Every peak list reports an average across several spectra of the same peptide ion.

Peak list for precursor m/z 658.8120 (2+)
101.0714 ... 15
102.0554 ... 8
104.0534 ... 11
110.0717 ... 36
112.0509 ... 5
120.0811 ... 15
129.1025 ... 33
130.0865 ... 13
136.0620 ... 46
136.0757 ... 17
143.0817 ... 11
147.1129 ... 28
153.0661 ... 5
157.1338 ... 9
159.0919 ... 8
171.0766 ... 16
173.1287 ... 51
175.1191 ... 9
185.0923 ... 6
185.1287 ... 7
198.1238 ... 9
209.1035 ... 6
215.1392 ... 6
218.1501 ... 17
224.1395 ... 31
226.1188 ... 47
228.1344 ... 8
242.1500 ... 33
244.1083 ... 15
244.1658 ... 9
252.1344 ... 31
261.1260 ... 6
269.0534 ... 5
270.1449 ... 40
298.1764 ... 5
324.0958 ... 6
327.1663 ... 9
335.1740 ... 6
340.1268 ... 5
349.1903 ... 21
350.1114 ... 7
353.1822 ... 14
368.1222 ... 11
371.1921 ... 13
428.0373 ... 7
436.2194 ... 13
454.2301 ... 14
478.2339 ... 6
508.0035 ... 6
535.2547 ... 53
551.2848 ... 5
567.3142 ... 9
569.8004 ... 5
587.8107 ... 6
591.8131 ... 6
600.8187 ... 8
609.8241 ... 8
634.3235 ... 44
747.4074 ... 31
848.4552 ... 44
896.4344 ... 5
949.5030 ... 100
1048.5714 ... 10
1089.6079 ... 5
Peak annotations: 147.1129 y1 | 218.1501 y2 | 349.1903 y3 | 478.2339 y4 | 535.2547 y5 | 634.3235 y6 | 747.4074 y7 | 848.4552 y8 | 949.5030 y9 | 1048.5714 y10 | 269.0534 b2 | 368.1222 b3 | 129.1025 y1-H2O | 130.0865 y1-NH3 | 171.0766 b2-H3PO4 | 270.1449 b3-H3PO4 | 350.1114 b3-H2O | 371.1921 b4-H3PO4 | 340.1268 a3 | 609.8241 p-H3PO4²⁺ | 215.1392 internal TL | 102.0554 immonium E | 104.0534 immonium M
Shortlist:
  S[Phospho]TVTTLVGEMAK (65%)
  ST[Phospho]VTTLVGEMAK (35%)
Positional isomers that this scan does not fully resolve.
From protein: UDP-N-acetylmuramoylalanine--D-glutamate ligase (murD, P14900); Residues: 117-128; Species: Escherichia coli

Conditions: Sample organism: Escherichia coli. Ions fragmented via HCD.